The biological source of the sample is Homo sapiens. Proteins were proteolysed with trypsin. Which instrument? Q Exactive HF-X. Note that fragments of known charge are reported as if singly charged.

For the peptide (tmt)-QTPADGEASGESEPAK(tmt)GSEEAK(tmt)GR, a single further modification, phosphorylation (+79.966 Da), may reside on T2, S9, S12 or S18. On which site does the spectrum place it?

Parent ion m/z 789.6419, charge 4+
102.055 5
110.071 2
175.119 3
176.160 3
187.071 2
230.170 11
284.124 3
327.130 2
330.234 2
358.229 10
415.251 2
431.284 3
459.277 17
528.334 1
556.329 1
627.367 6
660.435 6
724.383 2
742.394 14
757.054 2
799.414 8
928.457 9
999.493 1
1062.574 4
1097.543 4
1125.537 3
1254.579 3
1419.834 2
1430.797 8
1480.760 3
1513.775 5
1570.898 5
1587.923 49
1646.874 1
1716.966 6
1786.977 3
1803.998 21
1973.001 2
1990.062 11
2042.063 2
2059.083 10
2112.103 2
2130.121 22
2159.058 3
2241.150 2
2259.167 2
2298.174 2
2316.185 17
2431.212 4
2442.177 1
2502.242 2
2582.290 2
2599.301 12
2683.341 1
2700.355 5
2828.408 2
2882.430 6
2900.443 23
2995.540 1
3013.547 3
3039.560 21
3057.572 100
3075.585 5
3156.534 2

It sits on S9: (tmt)-QTPADGEAS(ph)GESEPAK(tmt)GSEEAK(tmt)GR. The modification must be on S9, not on S12, to fit y13 at 1803.998 and y15 at 1990.062. Judged by b2 at 459.277, b5 at 742.394 and b7 at 928.457, the fit is to S9 and not to T2. The ion evidence from y11 at 1587.923, y13 at 1803.998 and y15 at 1990.062 matches a modified S9 and not a modification on S18.

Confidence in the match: 99%
Fragment assignments:
y11: 1587.923
y17-H3PO4: 2130.121
y13: 1803.998
b2: 459.277
y19-H3PO4: 2316.185
b5: 742.394
y22-H3PO4: 2599.301
cleaved tag: 230.170
y15: 1990.062
b1: 358.229
y16-H3PO4: 2059.083
b7: 928.457
b6: 799.414
b4: 627.367
y12: 1716.966
y4: 660.435
y11-NH3: 1570.898
y23-H3PO4: 2700.355
immonium E: 102.055
y20-H3PO4: 2431.212
y8: 1062.574
y1: 175.119
int PAD: 284.124
b11-H3PO4: 1254.579
a2: 431.284
y13-NH3: 1786.977
b10-H3PO4: 1125.537
y21-H3PO4: 2502.242
a1: 330.234
y9: 1419.834
int AD: 187.071
y18-H3PO4: 2259.167
b5-H2O: 724.383
b8: 999.493
b3: 556.329
a3: 528.334